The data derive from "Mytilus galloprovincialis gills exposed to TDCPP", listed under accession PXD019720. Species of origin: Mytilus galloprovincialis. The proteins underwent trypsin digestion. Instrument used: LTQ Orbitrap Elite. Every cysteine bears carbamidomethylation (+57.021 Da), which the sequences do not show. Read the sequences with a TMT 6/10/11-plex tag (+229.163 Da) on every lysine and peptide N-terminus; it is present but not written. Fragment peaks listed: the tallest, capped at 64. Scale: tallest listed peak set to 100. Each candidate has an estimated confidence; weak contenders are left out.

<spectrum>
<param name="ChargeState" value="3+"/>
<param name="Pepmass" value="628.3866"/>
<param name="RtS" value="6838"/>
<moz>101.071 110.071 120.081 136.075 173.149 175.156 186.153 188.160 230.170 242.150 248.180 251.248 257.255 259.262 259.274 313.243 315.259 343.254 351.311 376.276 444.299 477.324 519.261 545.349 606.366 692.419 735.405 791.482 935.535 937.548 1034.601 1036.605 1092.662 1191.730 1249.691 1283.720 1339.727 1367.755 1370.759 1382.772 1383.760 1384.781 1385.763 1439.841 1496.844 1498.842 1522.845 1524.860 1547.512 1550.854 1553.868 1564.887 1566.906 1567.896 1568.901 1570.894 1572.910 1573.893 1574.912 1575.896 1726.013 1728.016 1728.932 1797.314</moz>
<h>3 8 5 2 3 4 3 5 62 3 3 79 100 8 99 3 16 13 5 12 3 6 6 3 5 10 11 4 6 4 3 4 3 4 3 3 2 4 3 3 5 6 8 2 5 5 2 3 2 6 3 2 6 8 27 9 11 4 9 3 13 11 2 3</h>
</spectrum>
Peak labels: 230.17 [intact tag], 315.26 [a1], 343.25 [b1], 376.28 [y1], 735.41 [y4], 692.42 [b4], 477.32 [y2], 120.08 [imm. F], 606.37 [y3], 791.48 [b5], 1191.73 [y6], 545.35 [b3], 1092.66 [y5], 444.30 [b2], 1439.84 [y8]
Candidate: ITTFVKEETK
Chance of being right: 90%
PTMs: only the fixed ones
Molecular formula: C78[13C]12H150N15[15N]3O24
Theoretical neutral mass: 1882.1384 Da
Mass error: -0.2 ppm
Matched intensity: 23%
Cleavages seen: 9 of 9
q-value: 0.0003
Measured neutral mass: 1882.138 Da
Order taken from the database: none